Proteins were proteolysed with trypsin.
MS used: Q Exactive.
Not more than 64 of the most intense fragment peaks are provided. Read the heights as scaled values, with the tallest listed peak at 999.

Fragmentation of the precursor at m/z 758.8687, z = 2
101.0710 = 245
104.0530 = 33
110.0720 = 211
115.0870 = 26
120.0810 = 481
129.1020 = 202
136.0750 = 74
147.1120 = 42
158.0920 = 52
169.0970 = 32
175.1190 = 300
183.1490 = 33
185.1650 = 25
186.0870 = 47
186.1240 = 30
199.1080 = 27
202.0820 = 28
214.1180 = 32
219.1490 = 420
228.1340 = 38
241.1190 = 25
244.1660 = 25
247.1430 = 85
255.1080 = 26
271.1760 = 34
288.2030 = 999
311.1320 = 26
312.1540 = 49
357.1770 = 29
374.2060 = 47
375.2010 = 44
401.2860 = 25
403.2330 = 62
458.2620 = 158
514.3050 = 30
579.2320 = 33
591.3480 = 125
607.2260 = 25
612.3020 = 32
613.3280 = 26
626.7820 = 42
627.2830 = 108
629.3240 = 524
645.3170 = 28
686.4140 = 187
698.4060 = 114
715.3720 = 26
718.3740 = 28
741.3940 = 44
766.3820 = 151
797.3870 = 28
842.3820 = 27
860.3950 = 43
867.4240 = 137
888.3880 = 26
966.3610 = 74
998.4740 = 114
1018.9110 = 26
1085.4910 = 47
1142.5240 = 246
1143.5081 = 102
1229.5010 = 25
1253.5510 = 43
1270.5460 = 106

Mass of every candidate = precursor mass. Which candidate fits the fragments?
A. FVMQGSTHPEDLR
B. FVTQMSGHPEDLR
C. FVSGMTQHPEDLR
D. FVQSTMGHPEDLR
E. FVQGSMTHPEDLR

E
b and y ions matched to peaks: 9 for A, 8 for B, 8 for C, 10 for D and 13 for E.

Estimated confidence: very strong, 99%
Labelled peaks: immonium Q = 101.07; immonium M = 104.05; immonium H = 110.07; immonium F = 120.08; y1-NH3 = 158.09; y1 = 175.12; int(QG) = 186.09; a2 = 219.15; int(VQ) = 228.13; b2 = 247.14; y2-NH3 = 271.18; y2 = 288.20; b3 = 375.20; y3 = 403.23; y5-NH3 = 612.30; y11-H2O++ = 626.78; y11-NH3++ = 627.28; y5 = 629.32; y6 = 766.38; y7 = 867.42; b8 = 888.39; y8 = 998.47; y9 = 1085.49; y10 = 1142.52; b11 = 1229.50; y11-NH3 = 1253.55